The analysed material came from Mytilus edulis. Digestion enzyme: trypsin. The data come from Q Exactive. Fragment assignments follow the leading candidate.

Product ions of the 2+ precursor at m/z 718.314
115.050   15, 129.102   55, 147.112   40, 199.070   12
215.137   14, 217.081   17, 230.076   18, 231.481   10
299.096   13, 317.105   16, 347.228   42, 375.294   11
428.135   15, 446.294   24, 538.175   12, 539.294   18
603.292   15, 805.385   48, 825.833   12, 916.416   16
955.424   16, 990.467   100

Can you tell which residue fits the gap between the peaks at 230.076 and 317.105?
For a gap of 87.029, the match is serine (S), with residue mass 87.032.

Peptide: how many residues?
Length: 14 residues.

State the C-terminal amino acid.
Lysine, i.e. K.

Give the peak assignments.
115.050 [b2], 129.102 [y1-18], 147.112 [y1], 199.070 [int(SE-18)], 217.081 [int(SE)], 230.076 [b3], 299.096 [b4-18], 317.105 [b4], 347.228 [y3], 428.135 [b5-18], 446.294 [y4], 805.385 [y7], 916.416 [y8-17], 990.467 [y9]

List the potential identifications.
GGDSEGQEDDVTVK (99%)

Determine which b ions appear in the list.
b2, b3 and b4.